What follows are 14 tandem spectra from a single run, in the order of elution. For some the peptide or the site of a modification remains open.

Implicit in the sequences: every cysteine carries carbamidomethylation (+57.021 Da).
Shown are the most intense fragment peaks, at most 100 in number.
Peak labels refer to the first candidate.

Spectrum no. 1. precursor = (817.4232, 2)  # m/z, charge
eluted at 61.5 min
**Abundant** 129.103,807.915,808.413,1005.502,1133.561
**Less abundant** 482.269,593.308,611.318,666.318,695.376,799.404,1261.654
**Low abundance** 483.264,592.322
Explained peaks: [(666.318, "y5"), (1005.502, "y8 +PLE"), (1133.561, "y9 +Q"), (1261.654, "y10 +K"), (695.376, "y11++ +K"), (482.269, "b4-H2O"), (611.318, "b5-NH3"), (807.915, "precursor-H2O++"), (808.413, "precursor-NH3++")]
Sequence: QDKKQPLETFNER selected as M+1
Certainty: very likely, 90%

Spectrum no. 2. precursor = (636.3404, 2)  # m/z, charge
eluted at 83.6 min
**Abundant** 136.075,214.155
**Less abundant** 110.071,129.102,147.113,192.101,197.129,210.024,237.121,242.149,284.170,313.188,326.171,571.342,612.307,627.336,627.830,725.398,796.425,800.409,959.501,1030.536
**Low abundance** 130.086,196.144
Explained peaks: [(147.113, "y1 +K"), (284.170, "y2 +H"), (612.307, "y5 +NN[+0.9840]V"), (725.398, "y6 +I"), (796.425, "y7 +A"), (959.501, "y8 +Y"), (1030.536, "y9 +A"), (242.149, "b2 +QL"), (313.188, "b3 +A"), (129.102, "y1-H2O"), (130.086, "y1-NH3"), (214.155, "a2"), (627.336, "precursor-H2O++"), (627.830, "precursor-NH3++"), (110.071, "immonium H"), (136.075, "immonium Y")]
Sequence: QLAYAINN[+0.9840]VHK
Certainty: toss-up, 50%
Runners-up: QLAYAIN[+0.9840]NVHK - toss-up, 45%

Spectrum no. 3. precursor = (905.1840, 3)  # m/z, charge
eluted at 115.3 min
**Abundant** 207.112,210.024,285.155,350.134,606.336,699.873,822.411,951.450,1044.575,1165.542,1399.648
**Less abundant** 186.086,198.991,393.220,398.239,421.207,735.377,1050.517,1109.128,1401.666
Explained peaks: [(1044.575, "y19++"), (186.086, "b2 +GQ"), (285.155, "b3 +V"), (398.239, "b4 +L")]
Sequence: GQVLVKPGSVKPHTKFTAEVYVLSK selected as M+1
Certainty: toss-up, 60%
Runners-up: something else - toss-up, 40%

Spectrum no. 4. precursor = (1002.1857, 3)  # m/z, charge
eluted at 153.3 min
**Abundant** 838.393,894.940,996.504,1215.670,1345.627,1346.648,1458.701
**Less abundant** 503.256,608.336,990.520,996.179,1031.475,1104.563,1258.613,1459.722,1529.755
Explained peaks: [(990.520, "y8"), (1215.670, "y10 +PK"), (608.336, "y10++"), (503.256, "b10++"), (838.393, "b17++"), (894.940, "b18++ +I"), (996.179, "precursor-NH3+++")]
Sequence: AAGLLNEQHAGHSFGANIPKEITPEFVR selected as M+1
Certainty: toss-up, 60%
Runners-up: something else - toss-up, 40%

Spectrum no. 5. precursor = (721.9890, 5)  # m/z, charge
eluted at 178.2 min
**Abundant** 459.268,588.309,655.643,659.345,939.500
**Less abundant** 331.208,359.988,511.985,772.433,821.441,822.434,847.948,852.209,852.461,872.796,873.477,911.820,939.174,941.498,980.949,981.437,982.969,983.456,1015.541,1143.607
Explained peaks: [(331.208, "y3 +GVR"), (459.268, "y4 +Q"), (588.309, "y5 +E"), (659.345, "y6 +A"), (772.433, "y7 +L"), (873.477, "y8 +T"), (1015.541, "y10 +AA")]
Sequence: SILSVFHPASPALPNKVLTHHDDIAATLAEQGVR selected as M+1
Certainty: long shot, 35%
Runners-up: SILSVFHPASPALPN[+0.9840]KVLTHHDDIAATLAEQGVR - long shot, 20%; something else - toss-up, 45%

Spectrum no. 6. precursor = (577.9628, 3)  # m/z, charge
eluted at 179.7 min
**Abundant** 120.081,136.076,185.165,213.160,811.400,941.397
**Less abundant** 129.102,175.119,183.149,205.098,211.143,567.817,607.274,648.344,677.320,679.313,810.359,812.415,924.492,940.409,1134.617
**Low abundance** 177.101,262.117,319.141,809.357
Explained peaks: [(648.344, "y6"), (811.400, "y7 +Y"), (924.492, "y8 +L"), (1134.617, "y10 +PI"), (567.817, "y10++"), (205.098, "b2 +FG"), (129.102, "y1-H2O"), (177.101, "a2"), (183.149, "internal PI-CO"), (211.143, "internal PI"), (262.117, "internal FN"), (319.141, "internal GFN"), (120.081, "immonium F"), (136.076, "immonium Y")]
Sequence: FGFNMPILYSGNSRK selected as M+1
Certainty: very likely, 85%
Runners-up: something else - long shot, 15%

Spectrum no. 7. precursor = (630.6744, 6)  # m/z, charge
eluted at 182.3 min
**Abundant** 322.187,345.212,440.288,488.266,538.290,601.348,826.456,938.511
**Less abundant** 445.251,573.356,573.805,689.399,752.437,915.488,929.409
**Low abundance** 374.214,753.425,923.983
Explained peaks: [(929.409, "y8"), (488.266, "b4"), (601.348, "b5 +L"), (826.456, "b7 +PQ"), (573.356, "a5"), (445.251, "internal SMIL")]
Sequence: RSMILPQMVGLTIAVHNGRQHVPVLVNEDMVGHK selected as M+3
Certainty: toss-up, 50%
Runners-up: RSMILPQMVGLTIAVHN[+0.9840]GRQHVPVLVNEDMVGHK selected as M+2 - long shot, 10%; something else - toss-up, 40%

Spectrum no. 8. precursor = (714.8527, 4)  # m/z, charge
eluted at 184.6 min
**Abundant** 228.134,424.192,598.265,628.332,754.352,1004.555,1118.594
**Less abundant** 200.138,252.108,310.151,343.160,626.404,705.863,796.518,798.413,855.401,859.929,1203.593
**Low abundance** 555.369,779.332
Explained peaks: [(598.265, "y4"), (754.352, "y6 +GV"), (855.401, "y7 +T"), (228.134, "b2 +VQ"), (343.160, "b3 +D"), (200.138, "a2")]
Sequence: VQDPLEIVGLRDTTTTTCTGVEM[+15.9949]FR selected as M+1
Certainty: toss-up, 45%
Runners-up: VQDPLEIVGLRETSTTTCTGVEM[+15.9949]FR selected as M+1 - long shot, 15%; something else - toss-up, 40%

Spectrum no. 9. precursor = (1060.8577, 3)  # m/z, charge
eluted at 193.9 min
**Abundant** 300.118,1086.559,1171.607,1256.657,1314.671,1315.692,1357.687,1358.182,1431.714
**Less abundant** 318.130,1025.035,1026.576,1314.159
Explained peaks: [(1086.559, "y18++"), (1171.607, "y20++ +GL"), (1256.657, "y22++ +GL"), (1314.159, "y23++ +D"), (318.130, "b3 +STE"), (1357.687, "b13"), (300.118, "b3-H2O"), (1314.671, "y23++ isotope")]
Sequence: STEFSDGLGLPRPQITYELSDYTKEGFK selected as M+2
Certainty: toss-up, 60%
Runners-up: something else - toss-up, 40%

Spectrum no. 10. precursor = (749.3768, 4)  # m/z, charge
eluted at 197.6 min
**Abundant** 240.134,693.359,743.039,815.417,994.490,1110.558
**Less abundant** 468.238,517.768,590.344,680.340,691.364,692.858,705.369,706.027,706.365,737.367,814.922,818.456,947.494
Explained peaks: [(994.490, "y8"), (737.367, "y12++"), (705.369, "b6"), (818.456, "b7 +L")]
Sequence: FSRVQSLYDFLYEPPRFVTDEDIR selected as M+2
Certainty: long shot, 35%
Runners-up: something else - likely, 65%

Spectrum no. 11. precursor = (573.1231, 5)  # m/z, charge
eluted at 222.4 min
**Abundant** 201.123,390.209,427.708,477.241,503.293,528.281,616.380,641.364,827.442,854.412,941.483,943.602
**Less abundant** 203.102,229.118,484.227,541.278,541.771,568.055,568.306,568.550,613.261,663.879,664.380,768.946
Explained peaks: [(484.227, "y4"), (613.261, "y5 +E"), (854.412, "y8 +GAL"), (427.708, "y8++"), (477.241, "y9++ +V"), (663.879, "b12++"), (768.946, "b14++ +PL"), (664.380, "b12++ isotope")]
Sequence: LGLEHVLLVSHQPLVGTLVGALEHGDR selected as M+2
Certainty: toss-up, 60%
Runners-up: something else - toss-up, 40%

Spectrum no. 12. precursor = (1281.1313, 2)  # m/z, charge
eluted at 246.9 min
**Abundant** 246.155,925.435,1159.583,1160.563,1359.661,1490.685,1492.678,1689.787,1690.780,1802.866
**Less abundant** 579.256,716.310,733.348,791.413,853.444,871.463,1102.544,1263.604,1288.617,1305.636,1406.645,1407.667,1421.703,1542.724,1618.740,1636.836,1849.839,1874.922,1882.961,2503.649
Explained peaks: [(246.155, "y2 +AR"), (579.256, "y5 +MSD"), (791.413, "y7 +LV"), (1102.544, "y10 +PVD"), (1159.583, "y11 +G"), (1288.617, "y12 +E"), (1359.661, "y13 +A"), (1490.685, "y14 +M"), (1618.740, "y15 +Q"), (1689.787, "y16 +A"), (1802.866, "y17 +L"), (871.463, "b9"), (853.444, "b9-H2O"), (1690.780, "y16 isotope")]
Sequence: LATSGEQALAQMAEGPVDLVMSDAR selected as M+1
Certainty: very likely, 90%

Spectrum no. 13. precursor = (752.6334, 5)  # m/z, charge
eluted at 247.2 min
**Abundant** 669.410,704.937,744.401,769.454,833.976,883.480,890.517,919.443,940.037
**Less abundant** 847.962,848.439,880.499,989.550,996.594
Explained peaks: [(669.410, "y6"), (704.937, "y13++"), (769.454, "y14++ +E"), (833.976, "y15++ +E"), (890.517, "y16++ +I"), (996.594, "y18++ +LV"), (880.499, "b8"), (847.962, "b15++"), (883.480, "b16++ +A"), (989.550, "b18++ +LV"), (940.037, "precursor++++")]
Sequence: LGHNVFIVIEKESEVALVIEEAAELKVKPQVGLR selected as M+2
Certainty: very likely, 90%

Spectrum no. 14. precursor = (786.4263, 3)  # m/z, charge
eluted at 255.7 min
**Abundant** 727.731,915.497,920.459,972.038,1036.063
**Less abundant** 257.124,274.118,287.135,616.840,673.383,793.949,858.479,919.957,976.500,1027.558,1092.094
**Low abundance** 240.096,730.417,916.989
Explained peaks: [(616.840, "y10++"), (673.383, "y11++ +L"), (793.949, "y13++ +QL"), (858.479, "y14++ +E"), (915.497, "y15++ +N"), (972.038, "y16++ +L"), (1036.063, "y17++ +Q"), (287.135, "b3 +SAQ"), (1027.558, "y17-NH3++"), (257.124, "internal QQ")]
Sequence: SAQQLNEQLLGLLRDQFN[+0.9840]LR
Certainty: toss-up, 55%
Runners-up: SAQQLNEQLLGLLRDQ[+0.9840]FNLR - long shot, 30%; something else - long shot, 15%

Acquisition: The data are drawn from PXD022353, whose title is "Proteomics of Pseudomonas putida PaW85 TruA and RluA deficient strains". The sample derives from Pseudomonas putida KT2440. Experimental condition: strain: PaW85 (KT2440 isogenic); material: whole cells; genotype: rluA deletion; medium: M9 glucose + casamino acids; time: mid-log phase. Proteins were proteolysed with trypsin. The peptides were measured on LTQ Orbitrap XL.